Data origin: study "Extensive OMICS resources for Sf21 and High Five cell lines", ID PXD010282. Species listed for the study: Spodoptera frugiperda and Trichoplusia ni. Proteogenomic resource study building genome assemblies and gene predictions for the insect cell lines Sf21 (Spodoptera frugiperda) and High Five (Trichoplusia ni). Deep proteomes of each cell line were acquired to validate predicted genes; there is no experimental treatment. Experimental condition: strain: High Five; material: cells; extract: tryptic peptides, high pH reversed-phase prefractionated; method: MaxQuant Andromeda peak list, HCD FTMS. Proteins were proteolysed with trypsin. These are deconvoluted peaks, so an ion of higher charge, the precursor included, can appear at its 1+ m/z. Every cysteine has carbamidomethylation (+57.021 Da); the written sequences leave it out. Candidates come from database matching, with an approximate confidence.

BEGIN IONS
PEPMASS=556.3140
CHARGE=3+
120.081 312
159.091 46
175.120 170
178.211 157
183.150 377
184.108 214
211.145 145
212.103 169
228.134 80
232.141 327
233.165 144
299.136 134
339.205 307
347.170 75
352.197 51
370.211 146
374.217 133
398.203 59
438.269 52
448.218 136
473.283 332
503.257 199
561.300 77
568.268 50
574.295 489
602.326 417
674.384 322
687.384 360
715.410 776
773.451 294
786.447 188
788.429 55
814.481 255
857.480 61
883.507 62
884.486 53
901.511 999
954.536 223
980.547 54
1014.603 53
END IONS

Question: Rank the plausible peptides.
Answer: LNSIVWPAVIAEAQR
Confidence in the match: confident

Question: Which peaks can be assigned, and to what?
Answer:
m/z 159.091: imm W
m/z 175.120: y1
m/z 228.134: b2
m/z 374.217: y3
m/z 503.257: y4
m/z 574.295: y5
m/z 687.384: y6
m/z 786.447: y7
m/z 857.480: y8
m/z 954.536: y9
m/z 980.547: b9

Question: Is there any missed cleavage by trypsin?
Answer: It has none.